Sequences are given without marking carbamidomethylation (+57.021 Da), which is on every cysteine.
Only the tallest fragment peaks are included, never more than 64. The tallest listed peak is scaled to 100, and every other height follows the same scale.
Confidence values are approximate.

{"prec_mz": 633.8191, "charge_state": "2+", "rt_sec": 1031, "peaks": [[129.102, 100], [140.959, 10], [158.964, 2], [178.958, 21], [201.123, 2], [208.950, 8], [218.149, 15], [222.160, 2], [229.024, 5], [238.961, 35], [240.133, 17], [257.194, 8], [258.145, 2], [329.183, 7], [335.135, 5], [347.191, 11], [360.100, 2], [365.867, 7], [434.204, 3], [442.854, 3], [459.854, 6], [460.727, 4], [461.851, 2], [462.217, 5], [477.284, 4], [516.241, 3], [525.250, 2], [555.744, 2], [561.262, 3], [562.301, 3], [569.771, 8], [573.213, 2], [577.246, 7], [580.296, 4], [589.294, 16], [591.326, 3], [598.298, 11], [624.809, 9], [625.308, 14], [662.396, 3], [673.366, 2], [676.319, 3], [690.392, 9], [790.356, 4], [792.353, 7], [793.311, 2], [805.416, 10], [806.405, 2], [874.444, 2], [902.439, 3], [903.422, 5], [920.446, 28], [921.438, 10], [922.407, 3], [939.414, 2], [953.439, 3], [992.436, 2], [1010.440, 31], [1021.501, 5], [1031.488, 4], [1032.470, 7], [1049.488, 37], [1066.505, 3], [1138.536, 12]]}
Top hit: KKGYNVN(+0.98)DEKA
Confidence: almost certain
Modified residues: deamidation on N7
Molecular formula: C54H87N15O20
Mass error: -1.2 ppm
Backbone bonds with an ion: 9 of 10
Protein match: Brain acid soluble protein 1 (BASP1, P80723)
Protein positions: 9-19
Stretches of unproven order: G3-Y4
Matched peaks:
m/z 1049.488: b9
m/z 1010.440: y9
m/z 920.446: b8
m/z 240.133: int EK-H2O
m/z 589.294: b10++
m/z 218.149: y2
m/z 625.308: precursor-NH3++
m/z 1138.536: y10
m/z 347.191: y3
m/z 805.416: b7
m/z 690.392: b6
m/z 624.809: precursor-H2O++
m/z 569.771: y10++
m/z 257.194: b2
m/z 329.183: y3-H2O
m/z 577.246: y5
m/z 1032.470: b9-NH3
m/z 335.135: int GYN
m/z 903.422: b8-NH3
m/z 462.217: y4
m/z 580.296: b10-H2O++
m/z 1031.488: b9-H2O
m/z 790.356: y7
m/z 460.727: b8++
m/z 477.284: b4
m/z 902.439: b8-H2O
m/z 561.262: y10-NH3++
m/z 516.241: b9-H2O++
m/z 676.319: y6
m/z 434.204: int GYNV
m/z 662.396: a6
m/z 591.326: b5
m/z 258.145: int EK
m/z 992.436: y9-H2O
m/z 673.366: b6-NH3
m/z 201.123: y2-NH3
m/z 525.250: b9++

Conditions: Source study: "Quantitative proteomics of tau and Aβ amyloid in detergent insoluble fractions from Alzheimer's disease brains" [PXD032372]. This sample is of Homo sapiens origin. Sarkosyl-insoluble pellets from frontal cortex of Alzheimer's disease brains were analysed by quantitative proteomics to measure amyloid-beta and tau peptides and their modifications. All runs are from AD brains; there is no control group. Proteolysis: Lys-N. Which instrument and fragmentation? Orbitrap Eclipse and HCD.